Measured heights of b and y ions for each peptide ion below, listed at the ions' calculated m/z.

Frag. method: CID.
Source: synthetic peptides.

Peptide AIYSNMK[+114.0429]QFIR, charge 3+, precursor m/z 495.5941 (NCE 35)
185.128 | 5 [b2]
403.238 | 1 [y5(2+)]
435.271 | 2 [y3]
461.726 | 2 [b7(2+)]
525.779 | 2 [y7(2+)]
563.330 | 4 [y4]
569.295 | 4 [y8(2+)]
650.827 | 100 [y9(2+)]

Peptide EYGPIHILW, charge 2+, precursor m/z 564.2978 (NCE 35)
205.097 | 100 [y1]
293.113 | 9 [b2]
318.181 | 20 [y2]
389.734 | 9 [y6(2+)]
418.245 | 26 [y7(2+)]
431.265 | 3 [y3]
462.253 | 17 [b8(2+)]
568.324 | 3 [y4]
697.330 | 3 [b6]
778.461 | 9 [y6]
810.414 | 11 [b7]
835.482 | 40 [y7]
923.499 | 91 [b8]

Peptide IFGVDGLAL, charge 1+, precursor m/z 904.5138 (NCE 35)
318.181 | 1 [b3]
417.250 | 2 [b4]
488.271 | 6 [y5]
532.277 | 20 [b5]
587.340 | 6 [y6]
589.298 | 12 [b6]
644.361 | 11 [y7]
702.382 | 77 [b7]
773.419 | 100 [b8]
791.430 | 4 [y8]

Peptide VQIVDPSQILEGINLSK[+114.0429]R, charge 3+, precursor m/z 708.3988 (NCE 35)
228.134 | 50 [b2]
341.218 | 38 [b3]
417.257 | 8 [y2]
422.754 | 2 [y6(2+)]
440.287 | 14 [b4]
451.264 | 3 [y7(2+)]
504.289 | 16 [y3]
515.786 | 1 [y8(2+)]
555.314 | 10 [b5]
572.328 | 2 [y9(2+)]
617.373 | 8 [y4]
628.870 | 1 [y10(2+)]
731.416 | 20 [y5]
736.415 | 2 [y12(2+)]
784.941 | 70 [y13(2+)]
842.455 | 73 [y14(2+)]
844.500 | 5 [y6]
867.457 | 5 [b8]
891.989 | 100 [y15(2+)]
901.521 | 15 [y7]
975.039 | 5 [b17(2+)]
980.541 | 5 [b9]
1012.560 | 2 [y17(2+)]
1030.564 | 7 [y8]
1093.625 | 1 [b10]
1143.648 | 5 [y9]
1222.668 | 2 [b11]
1256.732 | 2 [y10]
1279.689 | 4 [b12]
1392.773 | 2 [b13]

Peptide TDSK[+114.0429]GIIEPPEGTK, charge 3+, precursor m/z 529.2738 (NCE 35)
217.082 | 7 [b2]
266.142 | 4 [y5(2+)]
304.114 | 2 [b3]
305.182 | 4 [y3]
314.669 | 50 [y6(2+)]
358.682 | 6 [b6(2+)]
379.190 | 5 [y7(2+)]
415.224 | 30 [b7(2+)]
434.225 | 2 [y4]
435.732 | 14 [y8(2+)]
479.746 | 47 [b8(2+)]
492.274 | 3 [y9(2+)]
520.785 | 3 [y10(2+)]
546.252 | 4 [b4]
603.273 | 2 [b5]
628.330 | 100 [y6]
641.320 | 3 [b11(2+)]
685.370 | 27 [y12(2+)]
716.357 | 29 [b6]
720.354 | 2 [b13(2+)]
742.883 | 4 [y13(2+)]
757.373 | 30 [y7]
829.441 | 14 [b7]
870.457 | 7 [y8]
958.484 | 10 [b8]

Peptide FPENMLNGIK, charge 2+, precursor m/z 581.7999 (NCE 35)
245.128 | 19 [b2]
260.197 | 43 [y2]
272.676 | 3 [y5(2+)]
317.218 | 7 [y3]
338.197 | 89 [y6(2+)]
374.171 | 8 [b3]
395.218 | 6 [y7(2+)]
431.261 | 25 [y4]
459.739 | 30 [y8(2+)]
488.214 | 100 [b4]
508.266 | 40 [y9(2+)]
544.345 | 57 [y5]
619.254 | 6 [b5]
675.386 | 18 [y6]
732.339 | 21 [b6]
789.429 | 11 [y7]
846.381 | 10 [b7]
903.403 | 29 [b8]
918.471 | 20 [y8]
1015.524 | 36 [y9]
1016.487 | 62 [b9]

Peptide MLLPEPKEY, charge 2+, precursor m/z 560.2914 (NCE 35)
182.081 | 7 [y1]
245.132 | 31 [b2]
358.216 | 38 [b3]
381.687 | 6 [y6(2+)]
438.229 | 25 [y7(2+)]
455.269 | 2 [b4]
469.754 | 10 [b8(2+)]
536.271 | 11 [y4]
584.311 | 5 [b5]
665.314 | 1 [y5]
762.367 | 100 [y6]
809.459 | 2 [b7]
875.451 | 16 [y7]
938.502 | 11 [b8]

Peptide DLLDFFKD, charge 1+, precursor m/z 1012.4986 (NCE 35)
342.202 | 10 [b3]
409.208 | 27 [y3]
457.229 | 18 [b4]
556.277 | 51 [y4]
604.298 | 48 [b5]
671.304 | 31 [y5]
751.366 | 100 [b6]
784.388 | 27 [y6]
879.461 | 68 [b7]
897.472 | 98 [y7]

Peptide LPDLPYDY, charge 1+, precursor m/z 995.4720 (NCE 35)
326.171 | 14 [b3]
439.255 | 18 [b4]
460.171 | 3 [y3]
536.308 | 3 [b5]
557.224 | 100 [y4]
670.308 | 16 [y5]
699.371 | 9 [b6]
814.398 | 62 [b7]
882.388 | 16 [y7]

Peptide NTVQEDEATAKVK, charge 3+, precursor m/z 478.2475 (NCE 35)
187.642 | 7 [y3(2+)]
216.098 | 13 [b2]
309.203 | 7 [y6(2+)]
315.166 | 7 [b3]
374.276 | 10 [y3]
431.237 | 7 [y8(2+)]
443.225 | 3 [b4]
495.759 | 10 [y9(2+)]
546.361 | 7 [y5]
559.788 | 33 [y10(2+)]
572.267 | 3 [b5]
609.322 | 100 [y11(2+)]
659.846 | 13 [y12(2+)]